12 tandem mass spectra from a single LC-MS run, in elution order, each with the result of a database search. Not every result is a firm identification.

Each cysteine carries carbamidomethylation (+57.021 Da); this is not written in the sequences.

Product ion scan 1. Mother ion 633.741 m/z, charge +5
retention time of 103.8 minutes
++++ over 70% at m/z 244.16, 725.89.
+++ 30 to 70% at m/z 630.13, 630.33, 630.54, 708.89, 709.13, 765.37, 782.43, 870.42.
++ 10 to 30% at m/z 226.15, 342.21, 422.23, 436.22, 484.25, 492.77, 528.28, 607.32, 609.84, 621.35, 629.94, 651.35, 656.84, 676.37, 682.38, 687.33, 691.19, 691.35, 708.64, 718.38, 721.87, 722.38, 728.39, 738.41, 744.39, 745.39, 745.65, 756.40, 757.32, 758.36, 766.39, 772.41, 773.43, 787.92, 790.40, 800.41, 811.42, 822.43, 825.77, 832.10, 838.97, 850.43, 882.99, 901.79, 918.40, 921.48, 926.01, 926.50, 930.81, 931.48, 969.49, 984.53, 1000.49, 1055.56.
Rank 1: ALLERCGAIAEQSSLLSVFCLRTSQKPK picked at isotope +2 (prob. 0.80); ALLERCGAIAEQ[Deamidated]SSLLSVFCLRTSQKPK picked at isotope +1 (prob. 0.05)
Either deamidation, or the instrument picked a heavier isotope.
Protein's organism: Mus musculus
Identified fragments, assuming the first:
ion	m/z
y2+	244.16
y12++	725.89
y13++	782.43
y11++	682.38
b13-H2O++	691.35
b9+	984.53
y2-H2O+	226.15
y14++	838.97
b10++	528.28
b7+	800.41
b9++	492.77
a7+	772.41
b10+	1055.56
y13-H2O++	773.43
b22+++	825.77
y16++	926.01
b8++	436.22

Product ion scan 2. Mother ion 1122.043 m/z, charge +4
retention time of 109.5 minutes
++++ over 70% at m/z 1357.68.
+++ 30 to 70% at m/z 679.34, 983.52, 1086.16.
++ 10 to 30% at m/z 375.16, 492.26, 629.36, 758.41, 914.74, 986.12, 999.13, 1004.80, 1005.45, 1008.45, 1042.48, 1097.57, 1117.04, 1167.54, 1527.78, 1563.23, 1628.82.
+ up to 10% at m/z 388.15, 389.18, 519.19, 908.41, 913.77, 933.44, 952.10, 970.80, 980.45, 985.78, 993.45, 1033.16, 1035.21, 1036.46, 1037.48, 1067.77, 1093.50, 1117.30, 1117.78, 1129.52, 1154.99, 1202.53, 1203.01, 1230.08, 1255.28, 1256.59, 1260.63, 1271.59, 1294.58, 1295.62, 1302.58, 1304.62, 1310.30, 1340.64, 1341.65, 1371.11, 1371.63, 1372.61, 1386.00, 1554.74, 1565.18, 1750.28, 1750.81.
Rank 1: TDNGPAYTSQKFQQFCRQMDVTHLTGLPYNPQGQGIVER picked at isotope +3 (prob. 0.90)
Elemental formula: C194H297N57O62S2; Share of listed intensity explained: 55%; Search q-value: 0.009
Identified fragments:
ion	m/z
y12+	1357.68
y9+	983.52
y12++	679.34
y10+	1097.57
y7+	758.41
y9++	492.26
b26+++	1004.80
int(PYN)	375.16
b27++	1563.23
y14+	1527.78
b27+++	1042.48
y15+	1628.82
prec-NH3++++	1117.04
int(GPAY)	389.18
y11+	1260.63
b20++	1202.53
b22++	1302.58
y12-NH3+ iso1	1341.65
b24+++	952.10
y32+++	1255.28
b25+++	985.78
b23++	1371.11
b30++	1750.28
b4+	388.15
y12-NH3+	1340.64

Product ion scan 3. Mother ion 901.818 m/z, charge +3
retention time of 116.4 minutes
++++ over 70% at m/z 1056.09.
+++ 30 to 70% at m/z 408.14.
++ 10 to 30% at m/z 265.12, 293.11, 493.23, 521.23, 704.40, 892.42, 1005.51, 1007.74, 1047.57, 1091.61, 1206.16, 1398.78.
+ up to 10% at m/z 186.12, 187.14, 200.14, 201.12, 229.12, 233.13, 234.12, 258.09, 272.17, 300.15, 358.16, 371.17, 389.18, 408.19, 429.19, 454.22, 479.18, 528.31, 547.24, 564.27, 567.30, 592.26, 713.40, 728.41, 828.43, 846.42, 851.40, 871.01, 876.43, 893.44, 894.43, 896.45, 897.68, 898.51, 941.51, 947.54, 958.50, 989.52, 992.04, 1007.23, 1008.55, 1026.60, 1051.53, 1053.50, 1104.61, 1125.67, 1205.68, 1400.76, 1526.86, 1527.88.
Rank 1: YEDLAPCITLKSWVQTLRPVNAK picked at isotope +1 (prob. 0.90)
Elemental formula: C122H196N32O35S; Share of listed intensity explained: 54%; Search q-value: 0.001; Protein's organism: Mus musculus
Identified fragments:
ion	m/z
y18++	1056.09
b3+	408.14
y19++	1091.61
y12+	1398.78
a2+	265.12
b2+	293.11
y18-NH3++	1047.57
a4+	493.23
b4+	521.23
y10+	1125.67
y2-NH3+	201.12
a5+	564.27
y9+	1026.60
int(PC)	258.09
int(PCI)	371.17
y15++	871.01
int(DL)	229.12
y2-H2O+	200.14
int(DLA)	300.15
int(EDL)	358.16
y5+	528.31
b5+	592.26
int(PCITLK)	713.40
b15-NH3++	894.43

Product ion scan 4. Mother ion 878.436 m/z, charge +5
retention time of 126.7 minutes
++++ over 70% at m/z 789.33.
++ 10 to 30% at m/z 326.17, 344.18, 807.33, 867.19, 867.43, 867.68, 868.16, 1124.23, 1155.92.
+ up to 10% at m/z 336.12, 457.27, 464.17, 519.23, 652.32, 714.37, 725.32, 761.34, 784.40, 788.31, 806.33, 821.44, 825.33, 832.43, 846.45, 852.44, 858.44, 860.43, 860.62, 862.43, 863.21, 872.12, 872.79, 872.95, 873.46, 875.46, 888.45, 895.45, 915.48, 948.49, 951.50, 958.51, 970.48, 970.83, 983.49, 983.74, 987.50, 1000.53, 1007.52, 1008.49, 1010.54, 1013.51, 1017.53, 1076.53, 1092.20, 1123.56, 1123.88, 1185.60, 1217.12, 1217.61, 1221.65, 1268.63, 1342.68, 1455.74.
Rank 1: LTELYGDQPPFSEPKFPTECFFLTLHAHHLSILPSCR picked at isotope +3 (prob. 0.70); LTELYGDQ[Deamidated]PPFSEPKFPTECFFLTLHAHHLSILPSCR picked at isotope +2 (prob. 0.15)
Either deamidation, or the instrument picked a heavier isotope.
Identified fragments, assuming the first:
ion	m/z
y29+++	1155.92
b3+	344.18
b3-H2O+	326.17
y28+++	1123.56
y7+	832.43
y4+	519.23
y16++	951.50
y21++	1268.63
b4+	457.27
y14++	821.44
y12++	714.37

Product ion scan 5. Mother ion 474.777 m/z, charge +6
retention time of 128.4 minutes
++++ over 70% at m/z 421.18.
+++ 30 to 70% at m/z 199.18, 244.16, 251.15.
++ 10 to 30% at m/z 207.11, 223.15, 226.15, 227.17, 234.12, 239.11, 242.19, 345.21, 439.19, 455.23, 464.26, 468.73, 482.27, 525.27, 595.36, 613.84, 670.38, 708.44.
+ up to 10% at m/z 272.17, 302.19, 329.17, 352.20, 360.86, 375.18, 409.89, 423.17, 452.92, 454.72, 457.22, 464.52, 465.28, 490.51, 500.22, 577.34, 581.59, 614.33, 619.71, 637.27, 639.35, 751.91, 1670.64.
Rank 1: LHSFQHWLVKLIIKQMMLIHTPK picked at isotope +2 (prob. 0.90)
Elemental formula: C135H217N35O28S2; Share of listed intensity explained: 45%; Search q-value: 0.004
Identified fragments:
ion	m/z
b2+	251.15
y2+	244.16
b7++	468.73
y3+	345.21
b8++	525.27
b4-H2O++	234.12
y5+	595.36
y4-H2O+	464.26
y10++	613.84
y11++	670.38
y6+	708.44
y4+	482.27
a2+	223.15
y2-H2O+	226.15
int(HSFQ)	500.22
y5-H2O+	577.34
int(LIHT)	465.28
int(IHT)	352.20

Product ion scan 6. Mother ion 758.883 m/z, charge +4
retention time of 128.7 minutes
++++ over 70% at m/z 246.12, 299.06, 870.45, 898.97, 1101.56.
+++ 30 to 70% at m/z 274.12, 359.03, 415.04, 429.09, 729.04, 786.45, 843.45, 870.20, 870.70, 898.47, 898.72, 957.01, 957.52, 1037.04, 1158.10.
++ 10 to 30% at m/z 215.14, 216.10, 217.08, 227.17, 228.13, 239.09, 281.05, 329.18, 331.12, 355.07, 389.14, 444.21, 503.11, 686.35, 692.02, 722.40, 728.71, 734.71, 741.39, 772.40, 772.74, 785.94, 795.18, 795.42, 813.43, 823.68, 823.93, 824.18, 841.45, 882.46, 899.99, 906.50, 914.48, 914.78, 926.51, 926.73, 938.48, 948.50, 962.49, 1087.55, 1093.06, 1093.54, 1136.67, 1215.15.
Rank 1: SWDTNLIECNLDQELKLFVSRHSAR picked at isotope +1 (prob. 0.85); SWDTN[Deamidated]LIECNLDQELKLFVSRHSAR (prob. 0.05)
Either deamidation, or the instrument picked a heavier isotope.
Elemental formula: C131H207N39O42S; Share of listed intensity explained: 37%; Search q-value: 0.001; Protein's organism: Mus musculus
Identified fragments, assuming the first:
ion	m/z
y18++	1101.56
a2+	246.12
b2+	274.12
y14++	843.45
y16++ iso1	957.52
y17++	1037.04
y19++	1158.10
y13++ iso1	786.45
y16++	957.01
y19+++ iso1	772.74
y15++	899.99
int(DTNL)	444.21
int(DTN)	331.12
y13++	785.94
y18+++	734.71
y7-NH3+	795.42
y19+++	772.40
b3+	389.14
int(TNL)	329.18
y16-NH3++	948.50

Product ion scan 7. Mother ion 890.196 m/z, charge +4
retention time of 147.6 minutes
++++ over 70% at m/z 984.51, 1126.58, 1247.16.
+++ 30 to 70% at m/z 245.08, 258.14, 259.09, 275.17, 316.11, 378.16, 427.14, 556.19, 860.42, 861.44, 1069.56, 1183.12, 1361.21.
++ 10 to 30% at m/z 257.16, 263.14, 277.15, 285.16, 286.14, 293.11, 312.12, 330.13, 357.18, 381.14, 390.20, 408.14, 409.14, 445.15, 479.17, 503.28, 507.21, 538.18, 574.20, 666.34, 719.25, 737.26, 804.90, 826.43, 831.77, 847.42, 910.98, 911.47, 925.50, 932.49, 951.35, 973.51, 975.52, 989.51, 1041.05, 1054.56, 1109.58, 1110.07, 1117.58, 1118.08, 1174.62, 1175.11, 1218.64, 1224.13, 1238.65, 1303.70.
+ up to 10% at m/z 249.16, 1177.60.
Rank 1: EEADEYVDIGALNGIFVLGRSMGFIGHYLDQK picked at isotope +1 (prob. 0.99)
Elemental formula: C160H242N40O50S; Share of listed intensity explained: 86%; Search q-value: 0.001; Protein's organism: Mus musculus
Identified fragments:
ion	m/z
y23++	1247.16
y17++	984.51
y20++	1126.58
y19++	1069.56
b5-H2O+	556.19
b4-H2O+	427.14
y21++	1183.12
int(DE)	245.08
y2+	275.17
b2+	259.09
int(EAD)	316.11
y25++	1361.21
y15++	861.44
int(YVD)	378.16
y2-NH3+	258.14
y7+	860.42
int(DIG)	286.14
int(LDQ)	357.18
b3-H2O+	312.12
int(DEY)	408.14
y14++	804.90
y16++	910.98
b6-H2O+	719.25
y5+	666.34
y22++	1218.64
y2-H2O+	257.16
y23-NH3++	1238.65
b6+	737.26
y20-NH3++	1118.08
y24++	1303.70
y18++	1041.05
b5+	574.20
int(EY)	293.11
b4+	445.15
y3+	390.20
b8+	951.35
int(ADEY)	479.17
y4+	503.28
y23+++	831.77
int(LNG)	285.16
int(YV)	263.14
b3+	330.13
int(YL)	277.15
y8+	973.51
int(DEYV)	507.21
y20-H2O++	1117.58
int(YL-CO)	249.16
y10+	1177.60

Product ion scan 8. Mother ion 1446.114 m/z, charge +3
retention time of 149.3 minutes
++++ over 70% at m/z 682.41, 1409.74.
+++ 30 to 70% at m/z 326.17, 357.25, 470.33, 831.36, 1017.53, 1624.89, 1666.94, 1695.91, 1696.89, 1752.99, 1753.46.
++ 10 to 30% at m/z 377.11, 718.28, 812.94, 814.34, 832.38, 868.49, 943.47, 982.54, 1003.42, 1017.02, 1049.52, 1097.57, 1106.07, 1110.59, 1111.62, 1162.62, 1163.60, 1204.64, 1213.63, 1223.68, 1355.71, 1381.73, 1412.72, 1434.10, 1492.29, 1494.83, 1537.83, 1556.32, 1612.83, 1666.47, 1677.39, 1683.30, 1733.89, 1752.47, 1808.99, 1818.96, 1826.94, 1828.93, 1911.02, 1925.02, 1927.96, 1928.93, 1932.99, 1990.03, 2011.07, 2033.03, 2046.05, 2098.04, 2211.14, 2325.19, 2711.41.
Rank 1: SECLNNIGDSSPLIRATVGILITTIASKGELQNWPDLLPK picked at isotope +2 (prob. 0.99)
Elemental formula: C191H317N51O61S; Share of listed intensity explained: 64%; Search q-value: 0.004; Protein's organism: Mus musculus
Identified fragments:
ion	m/z
y12+	1409.74
y6+	682.41
y3+	357.25
y4+	470.33
y15+	1695.91
b7+	831.36
int(PDL)	326.17
y14+	1624.89
y7+	868.49
b7-NH3+	814.34
b3+	377.11
y13+	1537.83
y9+	1110.59
b38++	2046.05
y33++	1752.47
b20++	1049.52
b21++	1106.07
b21-NH3++	1097.57
b36++	1932.99
b30++	1556.32
b22++	1162.62
y16+	1808.99
b20+	2098.04
b33++	1733.89
b31++	1612.83
y18+	2011.07
b18+	1927.96
b34++	1826.94
b6+	718.28
y31++	1666.47
y10+	1223.68
y8+	982.54
b21+	2211.14
y14++	812.94
b26++	1355.71
b9+	1003.42
b23-NH3++	1204.64

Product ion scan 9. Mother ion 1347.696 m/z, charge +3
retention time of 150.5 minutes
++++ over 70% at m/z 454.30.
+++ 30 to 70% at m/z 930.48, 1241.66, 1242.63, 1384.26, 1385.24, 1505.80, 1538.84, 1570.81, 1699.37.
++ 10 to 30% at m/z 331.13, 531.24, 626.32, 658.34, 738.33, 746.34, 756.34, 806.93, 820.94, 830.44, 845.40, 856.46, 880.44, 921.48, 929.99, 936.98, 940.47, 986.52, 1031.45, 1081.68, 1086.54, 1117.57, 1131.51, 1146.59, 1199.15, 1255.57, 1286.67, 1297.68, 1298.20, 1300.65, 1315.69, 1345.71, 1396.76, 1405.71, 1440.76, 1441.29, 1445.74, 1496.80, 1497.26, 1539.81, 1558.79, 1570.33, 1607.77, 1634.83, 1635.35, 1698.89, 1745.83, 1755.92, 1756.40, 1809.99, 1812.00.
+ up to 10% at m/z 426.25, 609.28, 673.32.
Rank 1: TVSNELEEEELATLSEEDIVTAVAAWEKGLESLPPLK picked at isotope +1 (prob. 0.90)
Elemental formula: C178H287N41O65; Share of listed intensity explained: 35%; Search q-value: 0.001; Protein's organism: Mus musculus
Identified fragments:
ion	m/z
y4+	454.30
y26++	1384.26
y23++	1241.66
y14+	1538.84
y27++	1440.76
y17+	1809.99
y12+	1396.76
y24++	1298.20
y31++	1698.89
y28-NH3++	1496.80
b5+	531.24
b7-NH3+	756.34
b11-H2O+	1255.57
int(SNE)	331.13
b6-H2O+	626.32
b9+	1031.45
y10+	1081.68

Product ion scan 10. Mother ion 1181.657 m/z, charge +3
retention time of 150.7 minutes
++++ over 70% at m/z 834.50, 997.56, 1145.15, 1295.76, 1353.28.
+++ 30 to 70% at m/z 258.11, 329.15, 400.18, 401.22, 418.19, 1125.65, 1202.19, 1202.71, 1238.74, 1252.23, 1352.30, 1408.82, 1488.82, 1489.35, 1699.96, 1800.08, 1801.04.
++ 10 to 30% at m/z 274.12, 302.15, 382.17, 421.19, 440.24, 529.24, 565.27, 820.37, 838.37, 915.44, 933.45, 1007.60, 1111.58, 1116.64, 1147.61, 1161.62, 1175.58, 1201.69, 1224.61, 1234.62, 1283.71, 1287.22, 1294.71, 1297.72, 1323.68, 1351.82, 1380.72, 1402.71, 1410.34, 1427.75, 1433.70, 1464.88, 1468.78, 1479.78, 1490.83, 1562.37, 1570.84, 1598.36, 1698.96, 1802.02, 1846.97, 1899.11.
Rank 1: SSTAAFCLLSTLGGYLVTSFLLLKYPALLHQR picked at isotope +2 (prob. 0.99)
Elemental formula: C165H262N40O44S; Share of listed intensity explained: 62%; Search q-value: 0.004; Protein's organism: Mus musculus
Identified fragments:
ion	m/z
y23++	1295.76
y8+	997.56
y7+	834.50
y20++	1145.15
y9+	1125.65
y24++	1352.30
y10+	1238.74
y21++ iso1	1202.19
y26++	1488.82
y25++	1408.82
y22++	1252.23
y15+	1800.08
b5-H2O+	400.18
b5+	418.19
b3-H2O+	258.11
b4-H2O+	329.15
y21++	1201.69
y27++	1562.37
y11+	1351.82
b6+	565.27
y19++	1116.64
b8+	838.37
y16+	1899.11
y3+	440.24
y12+	1464.88
int(FCL)	421.19
b9-H2O+	933.45
y23-NH3++	1287.22
b8-H2O+	820.37
int(CL)	274.12
b12-H2O+	1234.62

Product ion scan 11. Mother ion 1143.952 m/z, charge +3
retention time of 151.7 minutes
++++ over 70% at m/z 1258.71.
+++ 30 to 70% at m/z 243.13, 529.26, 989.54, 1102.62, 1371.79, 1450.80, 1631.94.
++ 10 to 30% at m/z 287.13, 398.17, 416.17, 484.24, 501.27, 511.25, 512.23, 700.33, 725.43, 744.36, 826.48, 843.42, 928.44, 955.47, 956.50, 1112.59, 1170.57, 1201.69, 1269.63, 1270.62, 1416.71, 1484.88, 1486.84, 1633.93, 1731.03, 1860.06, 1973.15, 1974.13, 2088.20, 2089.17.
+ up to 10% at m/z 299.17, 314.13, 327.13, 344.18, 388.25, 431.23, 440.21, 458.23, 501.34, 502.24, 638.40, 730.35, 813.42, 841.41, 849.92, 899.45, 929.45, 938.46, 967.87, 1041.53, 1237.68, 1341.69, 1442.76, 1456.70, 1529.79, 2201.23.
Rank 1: LETNAPESICILDLEVFLLGVIYTSHLQLK picked at isotope +1 (prob. 0.99)
Elemental formula: C157H254N36O47S; Share of listed intensity explained: 66%; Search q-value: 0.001; Protein's organism: Mus musculus
Identified fragments:
ion	m/z
y11+	1258.71
b5+	529.26
y9+	1102.62
y12+	1371.79
y8+	989.54
y25++	1450.80
y14+	1631.94
b2+	243.13
int(TNA)	287.13
y10+	1201.69
y13+	1484.88
int(ETNA)	416.17
y6+	725.43
b5-NH3+	512.23
y7+	826.48
int(PESICI)	700.33
b5-H2O+	511.25
y15+	1731.03
b9+	955.47
y16+	1860.06
a5+	501.27
y17+	1973.15
y5+	638.40
b4+	458.23
b13+	1456.70
b3+	344.18
y21++	1237.68
y4+	501.34
int(PES)	314.13
y3+	388.25
b4-H2O+	440.21

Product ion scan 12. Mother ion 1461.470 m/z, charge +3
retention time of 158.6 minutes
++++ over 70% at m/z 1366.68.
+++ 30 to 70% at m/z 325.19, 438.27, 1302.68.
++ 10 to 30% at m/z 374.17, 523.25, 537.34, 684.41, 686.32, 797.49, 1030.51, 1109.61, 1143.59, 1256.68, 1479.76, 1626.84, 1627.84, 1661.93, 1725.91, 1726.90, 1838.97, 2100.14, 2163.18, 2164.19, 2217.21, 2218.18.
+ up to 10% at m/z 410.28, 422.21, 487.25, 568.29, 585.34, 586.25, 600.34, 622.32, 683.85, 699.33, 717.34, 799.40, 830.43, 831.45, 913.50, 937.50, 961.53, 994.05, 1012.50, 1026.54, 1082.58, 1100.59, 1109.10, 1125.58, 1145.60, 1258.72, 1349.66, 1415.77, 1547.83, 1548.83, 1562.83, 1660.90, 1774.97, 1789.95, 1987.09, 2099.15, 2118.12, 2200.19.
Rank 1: ETPFELIEALLKYIETLNVPGAVLVFLPGWNLIYTM[Oxidation]QK picked at isotope +3 (prob. 0.95); ETPFELIEALLKYIETLN[Deamidated]VPGAVLVFLPGWNLIYTM[Oxidation]QK picked at isotope +2 (prob. 0.05)
Either deamidation, or the instrument picked a heavier isotope.
Elemental formula: C209H324N44O56S; Share of listed intensity explained: 82%; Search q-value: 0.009; Protein's organism: Mus musculus
Identified fragments, assuming the first:
ion	m/z
y11+	1366.68
int(VPGA)	325.19
int(PGAVL)	438.27
y11-CH4SO+	1302.68
int(PGAVLV)	537.34
y19+ iso1	2164.19
y13+ iso1	1627.84
y5+	686.32
y12+	1479.76
b10+	1143.59
y13+	1626.84
y19+	2163.18
b9+	1030.51
b19+	2217.21
y14+ iso1	1726.90
b11+	1256.68
y4+	523.25
b18-H2O+	2100.14
int(PFE)	374.17
y15+	1838.97
y14+	1725.91
b7+	830.43
y13-CH4SO+	1562.83
b14+	1660.90
y8+	1026.54
b13+ iso1	1548.83
y6+	799.40
b13+	1547.83
y5-CH4SO+	622.32
b15+	1789.95
int(PFEL)	487.25
y11++	683.85
b19-NH3+	2200.19
y12-CH4SO+	1415.77
int(PGWNL)	568.29
int(PFELI)	600.34
b19++	1109.10
b6-H2O+	699.33
b6+	717.34
b16-NH3++	937.50
b5-H2O+	586.25
b10-H2O+	1125.58
b9-H2O+	1012.50
b17-NH3+	1987.09
y3+	422.21
b19-NH3++	1100.59
y11-NH3+	1349.66
b18+	2118.12

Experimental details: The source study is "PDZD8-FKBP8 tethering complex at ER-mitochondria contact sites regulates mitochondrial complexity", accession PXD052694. The sample analysed here came from Mus musculus. Conditions of this sample: strain: Neuro2a; material: cells; genotype: Pdzd8-V5-TurboID knock-in; treatment: biotin; dose: 50 µM; time: 30 min; medium: DMEM complete; extract: streptavidin-enriched biotinylated peptides. Digested with trypsin. Spectrometer: Q Exactive.